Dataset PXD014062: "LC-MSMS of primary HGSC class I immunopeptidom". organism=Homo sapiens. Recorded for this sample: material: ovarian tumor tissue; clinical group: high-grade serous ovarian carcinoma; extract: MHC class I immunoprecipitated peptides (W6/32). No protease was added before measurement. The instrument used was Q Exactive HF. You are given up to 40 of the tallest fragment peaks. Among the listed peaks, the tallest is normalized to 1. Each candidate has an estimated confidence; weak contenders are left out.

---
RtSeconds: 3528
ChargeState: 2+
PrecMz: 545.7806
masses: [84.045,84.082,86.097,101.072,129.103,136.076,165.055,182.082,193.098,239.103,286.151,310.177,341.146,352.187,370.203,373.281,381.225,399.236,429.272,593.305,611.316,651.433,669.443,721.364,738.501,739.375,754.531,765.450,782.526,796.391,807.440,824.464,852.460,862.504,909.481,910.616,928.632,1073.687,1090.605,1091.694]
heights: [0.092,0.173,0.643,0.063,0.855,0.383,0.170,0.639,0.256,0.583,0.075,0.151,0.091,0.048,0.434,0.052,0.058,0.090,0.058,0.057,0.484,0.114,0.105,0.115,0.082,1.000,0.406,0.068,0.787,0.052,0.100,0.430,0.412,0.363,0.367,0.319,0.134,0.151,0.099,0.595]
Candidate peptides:
* ERIPDQLGY: very high
Mods: none
Calculated monoisotopic mass: 1089.5455 Da
Mass error: +1.1 ppm
Matched intensity: 50%
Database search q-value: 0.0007
Protein match: Ragulator complex protein LAMTOR4 (LAMTOR4, Q0VGL1)
Protein's organism: Homo sapiens
Fragment ions: 739.38 (b6), 86.10 (Imm-L/I), 182.08 (y1), 239.10 (y2), 611.32 (b5), 824.46 (a7), 852.46 (b7), 136.08 (Imm-Y), 909.48 (b8), 721.36 (b6-H2O), 84.05 (Imm-E-H2O), 341.15 (int PDQ), 399.24 (b3), 286.15 (b2), 101.07 (Imm-Q), 381.23 (b3-H2O), 593.31 (b5-H2O), 352.19 (y3)